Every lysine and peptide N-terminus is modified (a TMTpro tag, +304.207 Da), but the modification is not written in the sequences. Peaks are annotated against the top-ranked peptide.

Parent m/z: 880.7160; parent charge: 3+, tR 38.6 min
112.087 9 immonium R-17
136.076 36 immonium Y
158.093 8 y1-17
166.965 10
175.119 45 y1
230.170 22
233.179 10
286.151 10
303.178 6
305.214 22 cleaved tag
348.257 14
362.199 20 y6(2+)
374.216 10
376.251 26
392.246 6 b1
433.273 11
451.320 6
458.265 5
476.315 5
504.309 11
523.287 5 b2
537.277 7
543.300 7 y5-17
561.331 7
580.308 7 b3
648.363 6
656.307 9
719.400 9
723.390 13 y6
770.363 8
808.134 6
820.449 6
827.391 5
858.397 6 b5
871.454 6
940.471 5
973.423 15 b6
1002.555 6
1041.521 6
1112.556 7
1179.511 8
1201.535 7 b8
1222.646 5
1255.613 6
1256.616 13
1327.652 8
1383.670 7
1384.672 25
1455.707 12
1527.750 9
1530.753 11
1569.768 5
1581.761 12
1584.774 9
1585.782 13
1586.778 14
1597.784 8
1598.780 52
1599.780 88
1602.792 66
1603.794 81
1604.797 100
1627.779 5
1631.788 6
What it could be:
1. SMGYDDLDYGM(+15.99)M(+15.99)SDYGTARR - 90%
PTMs: oxidation on M11 and oxidation on M12
Theoretical neutral mass: 2639.1263 Da
Error: -0.0 ppm
Bonds covered: 8 of 19
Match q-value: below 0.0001
Organism: Homo sapiens
Precursor neutral mass: 2639.126 Da

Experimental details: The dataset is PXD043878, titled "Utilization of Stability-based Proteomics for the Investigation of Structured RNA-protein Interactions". Organism of origin: Homo sapiens. Sample conditions: strain: LNCaP; material: nuclear lysate. Proteolysis: trypsin. The instrument in this experiment was Orbitrap Exploris 480; ions were fragmented by HCD.